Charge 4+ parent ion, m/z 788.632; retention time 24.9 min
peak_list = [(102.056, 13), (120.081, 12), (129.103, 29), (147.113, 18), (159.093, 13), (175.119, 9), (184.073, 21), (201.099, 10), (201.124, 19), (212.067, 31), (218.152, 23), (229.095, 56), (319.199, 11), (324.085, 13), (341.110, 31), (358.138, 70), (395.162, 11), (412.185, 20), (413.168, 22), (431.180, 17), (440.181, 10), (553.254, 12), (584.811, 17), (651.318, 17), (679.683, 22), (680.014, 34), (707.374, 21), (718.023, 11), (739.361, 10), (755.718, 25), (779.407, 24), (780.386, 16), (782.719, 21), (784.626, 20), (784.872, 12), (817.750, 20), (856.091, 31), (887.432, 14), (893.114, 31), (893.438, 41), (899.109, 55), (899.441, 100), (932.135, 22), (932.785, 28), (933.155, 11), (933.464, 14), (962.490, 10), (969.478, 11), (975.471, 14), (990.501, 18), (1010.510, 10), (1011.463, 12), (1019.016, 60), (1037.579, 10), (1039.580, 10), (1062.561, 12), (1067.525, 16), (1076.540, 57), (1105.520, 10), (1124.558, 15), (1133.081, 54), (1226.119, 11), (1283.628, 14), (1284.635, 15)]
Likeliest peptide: NNEVEDSVIDGPHSIVYDEAENRIHTAK
Probability: 0.99
Not ruled out: nothing close
Modifications: none
Chemical formula: C133H207N39O50
Monoisotopic mass: 3150.4854 Da
Share of listed intensity explained: 67%
Source protein: Aspartate carbamoyltransferase (DEACI_0289, A0A8S0Y0B3)
Location: 298-325
Protein's organism: Acididesulfobacillus acetoxydans
Residues the ladder does not order: S7-V8, P12-Y17, A20-H25
Identified fragments: {"102.056": "immonium E", "129.103": "y1-H2O", "147.113": "y1", "201.099": "a2", "201.124": "y2-NH3", "212.067": "b2-NH3", "218.152": "y2", "229.095": "b2", "319.199": "y3", "341.110": "b3-NH3", "358.138": "b3", "431.180": "int VEDS", "440.181": "b4-NH3", "584.811": "y10^2", "679.683": "y18^3", "680.014": "y18^3 13C", "718.023": "y19^3", "755.718": "y20^3", "817.750": "y22^3", "856.091": "y23^3", "899.109": "y24^3", "899.441": "y24^3 13C", "932.135": "y25^3", "933.464": "y16-NH3^2", "990.501": "y17^2", "1010.510": "y18-NH3^2", "1019.016": "y18^2", "1039.580": "y9", "1067.525": "y19-H2O^2", "1076.540": "y19^2", "1124.558": "y20-NH3^2", "1133.081": "y20^2", "1226.119": "y22^2", "1283.628": "y11", "1284.635": "y11 13C"}

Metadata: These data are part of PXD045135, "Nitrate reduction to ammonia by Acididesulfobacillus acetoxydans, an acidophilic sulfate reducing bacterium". This sample is of Acididesulfobacillus acetoxydans origin. Experimental condition: strain: DSM 29876; material: cells; medium: anoxic basal medium with glycerol and yeast extract; time: mid-exponential phase; treatment: nitrate as electron acceptor (20 mM nitrate). The enzyme used for digestion was trypsin. Instrument = Orbitrap Exploris 480; fragmentation = HCD.